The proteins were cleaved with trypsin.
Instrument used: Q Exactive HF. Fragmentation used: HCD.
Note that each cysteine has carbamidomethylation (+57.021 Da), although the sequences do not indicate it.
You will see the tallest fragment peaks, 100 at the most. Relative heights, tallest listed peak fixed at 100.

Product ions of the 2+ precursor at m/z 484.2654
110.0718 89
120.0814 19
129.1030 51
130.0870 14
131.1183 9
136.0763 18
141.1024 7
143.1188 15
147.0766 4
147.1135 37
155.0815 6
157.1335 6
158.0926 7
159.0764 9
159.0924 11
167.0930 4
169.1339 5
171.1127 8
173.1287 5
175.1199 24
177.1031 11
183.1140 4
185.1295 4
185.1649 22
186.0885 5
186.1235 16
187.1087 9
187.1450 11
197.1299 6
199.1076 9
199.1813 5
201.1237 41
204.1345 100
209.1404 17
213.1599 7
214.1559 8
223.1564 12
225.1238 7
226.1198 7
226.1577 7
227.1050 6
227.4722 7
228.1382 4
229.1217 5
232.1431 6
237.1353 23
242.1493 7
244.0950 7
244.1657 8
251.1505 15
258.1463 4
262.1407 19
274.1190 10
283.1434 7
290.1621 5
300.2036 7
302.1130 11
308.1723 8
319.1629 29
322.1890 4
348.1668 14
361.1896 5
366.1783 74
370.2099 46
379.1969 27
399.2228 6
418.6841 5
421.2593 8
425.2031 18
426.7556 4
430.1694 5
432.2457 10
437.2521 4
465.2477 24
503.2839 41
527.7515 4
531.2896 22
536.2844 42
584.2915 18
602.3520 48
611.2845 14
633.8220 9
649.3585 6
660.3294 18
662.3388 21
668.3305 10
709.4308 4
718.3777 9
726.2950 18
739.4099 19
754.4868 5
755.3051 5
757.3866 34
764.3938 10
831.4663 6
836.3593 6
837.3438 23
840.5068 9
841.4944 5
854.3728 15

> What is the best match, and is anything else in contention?
DLHVAIDGK
Conf.: 99%

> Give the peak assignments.
  147.1135 y1
  204.1345 y2
  319.1629 y3
  432.2457 y4
  503.2839 y5
  602.3520 y6
  739.4099 y7
  370.2099 y7 2+
  426.7556 y8 2+
  229.1217 b2
  366.1783 b3
  465.2477 b4
  536.2844 b5
  764.3938 b7
  129.1030 y1-H2O
  130.0870 y1-NH3
  186.1235 y2-H2O
  187.1087 y2-NH3
  348.1668 b3-H2O
  201.1237 a2
  437.2521 a4
  143.1188 int. VA-CO
  157.1335 int. AI-CO
  171.1127 int. VA
  185.1295 int. AI
  209.1404 int. HV-CO
  223.1564 int. LH-CO
  237.1353 int. HV
  251.1505 int. LH
  308.1723 int. HVA
  399.2228 int. VAID
  421.2593 int. LHVA
  110.0718 immonium H